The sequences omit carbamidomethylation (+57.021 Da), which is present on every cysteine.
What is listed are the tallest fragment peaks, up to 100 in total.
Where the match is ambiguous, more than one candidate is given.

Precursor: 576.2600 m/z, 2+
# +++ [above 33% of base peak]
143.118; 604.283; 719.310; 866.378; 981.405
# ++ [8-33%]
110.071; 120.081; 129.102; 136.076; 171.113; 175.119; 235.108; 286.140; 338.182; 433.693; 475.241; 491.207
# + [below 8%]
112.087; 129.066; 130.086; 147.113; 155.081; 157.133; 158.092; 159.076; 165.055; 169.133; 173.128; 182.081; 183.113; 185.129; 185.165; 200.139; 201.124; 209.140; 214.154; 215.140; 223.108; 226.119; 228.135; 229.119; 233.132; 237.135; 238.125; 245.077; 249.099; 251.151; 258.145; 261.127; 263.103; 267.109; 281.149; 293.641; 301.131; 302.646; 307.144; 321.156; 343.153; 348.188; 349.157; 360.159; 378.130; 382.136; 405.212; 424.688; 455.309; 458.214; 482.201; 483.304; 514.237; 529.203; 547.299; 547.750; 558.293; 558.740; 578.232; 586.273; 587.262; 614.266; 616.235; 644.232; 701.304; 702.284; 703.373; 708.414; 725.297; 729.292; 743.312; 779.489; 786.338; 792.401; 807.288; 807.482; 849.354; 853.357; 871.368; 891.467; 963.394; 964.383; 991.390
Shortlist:
1. GLDFDEHYR	99%
Formula: C51H70N14O17 | Monoisotopic mass: 1150.5043 Da | Bond coverage: 8 of 8 | Specificity: one end was not made by the enzyme
Identified fragments: 110.071: H immonium | 112.087: R-NH3 immonium | 120.081: F immonium | 136.076: Y immonium | 143.118: a(2) | 158.092: y(1)-NH3 | 171.113: b(2) | 175.119: y(1) | 201.124: internal LD-CO | 229.119: internal LD | 235.108: internal DF-CO | 245.077: internal DE | 249.099: internal EH-H2O | 258.145: a(3) | 263.103: internal DF | 267.109: internal EH | 286.140: b(3) | 293.641: y(4)-H2O²⁺ | 301.131: internal HY | 302.646: y(4)²⁺ | 321.156: y(2)-NH3 | 338.182: y(2) | 360.159: y(5)²⁺ | 378.130: internal DFD | 382.136: internal DEH | 424.688: y(6)-H2O²⁺ | 433.693: y(6)²⁺ | 458.214: y(3)-NH3 | 475.241: y(3) | 482.201: y(7)-H2O²⁺ | 491.207: y(7)²⁺ | 529.203: internal FDEH | 547.750: y(8)²⁺ | 586.273: y(4)-H2O | 587.262: y(4)-NH3 | 604.283: y(4) | 701.304: y(5)-H2O | 702.284: y(5)-NH3 | 719.310: y(5) | 849.354: y(6)-NH3 | 866.378: y(6) | 963.394: y(7)-H2O | 964.383: y(7)-NH3 | 981.405: y(7)

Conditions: Cleaved with trypsin. Fragmentation was carried out by HCD, with Orbitrap Exploris 480 as the instrument.